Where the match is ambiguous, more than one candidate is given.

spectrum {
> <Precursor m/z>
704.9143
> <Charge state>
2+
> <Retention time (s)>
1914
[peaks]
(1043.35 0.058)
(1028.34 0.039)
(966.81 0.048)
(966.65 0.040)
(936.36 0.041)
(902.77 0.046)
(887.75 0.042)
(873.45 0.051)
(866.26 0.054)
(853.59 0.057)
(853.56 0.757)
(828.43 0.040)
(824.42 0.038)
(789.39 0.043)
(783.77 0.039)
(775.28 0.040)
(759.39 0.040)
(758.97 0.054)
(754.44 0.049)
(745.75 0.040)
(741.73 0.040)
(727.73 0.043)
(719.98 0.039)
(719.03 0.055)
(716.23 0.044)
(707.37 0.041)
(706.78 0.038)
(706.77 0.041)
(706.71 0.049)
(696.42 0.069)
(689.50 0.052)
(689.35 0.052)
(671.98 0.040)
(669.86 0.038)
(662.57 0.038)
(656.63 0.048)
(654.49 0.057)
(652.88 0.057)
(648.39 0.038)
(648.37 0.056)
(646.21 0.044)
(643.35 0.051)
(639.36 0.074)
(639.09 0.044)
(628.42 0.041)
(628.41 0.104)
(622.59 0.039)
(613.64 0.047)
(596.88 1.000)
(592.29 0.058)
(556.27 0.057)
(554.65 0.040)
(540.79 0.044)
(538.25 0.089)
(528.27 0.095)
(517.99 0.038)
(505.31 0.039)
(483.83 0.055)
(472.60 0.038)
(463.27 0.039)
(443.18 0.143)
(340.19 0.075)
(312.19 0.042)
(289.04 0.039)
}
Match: SEPEIPKGIRAVL
Confidence: 90%
Precursor error: +3.9 ppm; Intensity explained: 52%; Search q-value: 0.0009; Protein match: Adenylate kinase 2, mitochondrial (Ak2, Q9WTP6); Residues: 8-20; Precursor neutral mass: 1407.814 Da
Fragment annotation:
- 340.19: internal PEI
- 443.18: b4
- 483.83: y9²⁺
- 528.27: a5
- 538.25: b5-H2O
- 556.27: b5
- 596.88: y11²⁺
- 628.41: y6
- 639.36: b12²⁺
- 652.88: y12-NH3²⁺
- 853.56: y8
- 966.65: y9

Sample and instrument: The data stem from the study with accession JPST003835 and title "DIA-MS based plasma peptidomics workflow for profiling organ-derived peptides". This one is from Mus musculus. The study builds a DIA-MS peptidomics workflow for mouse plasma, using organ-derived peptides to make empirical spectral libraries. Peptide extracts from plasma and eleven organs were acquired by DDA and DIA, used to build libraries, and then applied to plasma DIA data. Experimental condition: material: liver; extract: endogenous peptide extract. Digestion: none; peptides measured without protease treatment. Data acquired on timsTOF HT.